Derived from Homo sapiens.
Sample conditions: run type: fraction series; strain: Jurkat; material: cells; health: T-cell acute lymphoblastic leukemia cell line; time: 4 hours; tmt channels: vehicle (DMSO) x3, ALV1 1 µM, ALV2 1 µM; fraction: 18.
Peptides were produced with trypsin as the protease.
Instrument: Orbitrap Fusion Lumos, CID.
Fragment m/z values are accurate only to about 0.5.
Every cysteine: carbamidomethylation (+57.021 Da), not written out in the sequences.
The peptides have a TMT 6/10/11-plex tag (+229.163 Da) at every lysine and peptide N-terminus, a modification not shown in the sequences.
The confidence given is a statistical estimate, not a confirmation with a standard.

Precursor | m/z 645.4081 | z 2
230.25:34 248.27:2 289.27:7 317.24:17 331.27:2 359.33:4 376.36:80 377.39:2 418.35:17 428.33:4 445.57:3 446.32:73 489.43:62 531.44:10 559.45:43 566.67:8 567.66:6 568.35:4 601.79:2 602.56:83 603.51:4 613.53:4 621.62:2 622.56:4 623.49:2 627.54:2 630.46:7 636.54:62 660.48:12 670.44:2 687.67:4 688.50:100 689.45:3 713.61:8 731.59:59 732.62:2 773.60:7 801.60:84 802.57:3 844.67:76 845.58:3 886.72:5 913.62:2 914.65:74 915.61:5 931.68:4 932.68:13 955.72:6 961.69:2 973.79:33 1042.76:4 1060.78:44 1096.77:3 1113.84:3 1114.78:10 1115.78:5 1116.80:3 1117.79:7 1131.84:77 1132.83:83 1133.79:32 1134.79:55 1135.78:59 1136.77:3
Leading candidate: SELELLK, probability 70%; alternatively SELEILK, probability 30%
The I/L forms fit the peaks equally well.
Fragment assignments, taking the likeliest candidate:
| m/z | ion |
|---|---|
| 289.27 | a1 |
| 317.24 | b1 |
| 359.33 | y1-NH3 |
| 376.36 | y1 |
| 377.39 | y1 isotope |
| 418.35 | a2 |
| 428.33 | b2-H2O |
| 446.32 | b2 |
| 489.43 | y2 |
| 531.44 | a3 |
| 559.45 | b3 |
| 602.56 | y3 |
| 603.51 | y3 isotope |
| 636.54 | parent-H2O^2+ |
| 660.48 | a4 |
| 670.44 | b4-H2O |
| 688.50 | b4 |
| 689.45 | b4 isotope |
| 713.61 | y4-H2O |
| 731.59 | y4 |
| 732.62 | y4 isotope |
| 773.60 | a5 |
| 801.60 | b5 |
| 802.57 | b5 isotope |
| 844.67 | y5 |
| 845.58 | y5 isotope |
| 886.72 | a6 |
| 914.65 | b6 |
| 915.61 | b6 isotope |
| 955.72 | y6-H2O |
| 973.79 | y6 |